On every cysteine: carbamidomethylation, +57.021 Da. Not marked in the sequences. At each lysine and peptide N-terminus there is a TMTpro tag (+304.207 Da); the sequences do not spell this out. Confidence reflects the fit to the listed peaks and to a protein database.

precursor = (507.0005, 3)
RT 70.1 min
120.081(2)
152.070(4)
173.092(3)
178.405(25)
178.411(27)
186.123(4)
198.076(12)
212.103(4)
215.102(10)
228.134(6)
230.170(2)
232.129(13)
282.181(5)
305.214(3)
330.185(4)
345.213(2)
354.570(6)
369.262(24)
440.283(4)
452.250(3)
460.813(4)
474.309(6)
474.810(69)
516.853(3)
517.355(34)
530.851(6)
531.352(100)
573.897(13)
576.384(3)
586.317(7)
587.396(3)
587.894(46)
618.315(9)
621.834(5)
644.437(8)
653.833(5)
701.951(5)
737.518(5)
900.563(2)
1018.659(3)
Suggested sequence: KPNLILNV (high)
Modified residues: only the fixed ones
Monoisotopic mass: 1517.9790 Da
Error: +0.4 ppm
Organism: Homo sapiens
Observed mass: 1517.980 Da
Cleavage: one end was not made by the enzyme
Fragment ions: 232.129 = y2+, 345.213 = y3+, 737.518 = b1+, 369.262 = b1++, 474.810 = b3++, 531.352 = b4++, 587.894 = b5++, 644.437 = b6++, 215.102 = y2-NH3+, 212.103 = int PN, 228.134 = int NL, 305.214 = cleaved tag

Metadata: This one is from Homo sapiens. Recorded for this sample: strain: HCT116; material: cell lysate; extract: soluble fraction after 48-58 °C heat gradient; multiplexed treatments: water control, O-acetyl-ADP-ribose, ADP-ribose, nicotinamide, NAD, AMP (1 mM each). Protein cleavage by trypsin. The spectra come from Orbitrap Fusion Lumos, and fragmentation was by HCD.